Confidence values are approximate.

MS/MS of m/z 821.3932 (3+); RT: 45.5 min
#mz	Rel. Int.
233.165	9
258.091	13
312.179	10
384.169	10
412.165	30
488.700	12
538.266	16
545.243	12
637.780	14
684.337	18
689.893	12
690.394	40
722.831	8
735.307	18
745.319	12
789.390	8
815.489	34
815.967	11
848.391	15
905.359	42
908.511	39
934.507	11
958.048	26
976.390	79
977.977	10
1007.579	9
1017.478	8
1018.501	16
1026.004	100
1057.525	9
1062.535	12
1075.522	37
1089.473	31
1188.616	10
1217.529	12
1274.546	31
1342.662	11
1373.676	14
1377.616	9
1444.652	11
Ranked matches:
- PGPC[Carbamidomethyl]PPELGLGLGQLAC[Carbamidomethyl]C[Carbamidomethyl]C[Carbamidomethyl]LHR 99%
Elemental formula: C103H168N32O30S4
Mass error: +3.7 ppm
Source protein: Interleukin-1 receptor-associated kinase 1 (IRAK1, P51617)
Organism: Homo sapiens
Measured neutral mass: 2461.158 Da
Annotation: 312.179 is y2; 745.319 is y5; 905.359 is y6; 976.390 is y7; 488.700 is y7^2; 1089.473 is y8; 545.243 is y8^2; 1217.529 is y9; 1274.546 is y10; 637.780 is y10^2; 1444.652 is y12; 722.831 is y12^2; 1026.004 is y18^2; 412.165 is b4; 735.307 is b7; 848.391 is b8; 1018.501 is b10; 1075.522 is b11; 1188.616 is b12; 1373.676 is b14; 1017.478 is y18-NH3^2; 1057.525 is b11-H2O; 384.169 is a4; 258.091 is int(PC[Carbamidomethyl])

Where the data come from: Derived from Homo sapiens. Recorded for this sample: run type: fraction series; material: cell lysate tryptic digest; method: 2D SCX-RP UHPLC-MS/MS, short gradients; fraction: SCX 500 mM salt step. Enzyme: trypsin. Fragmentation method: HCD.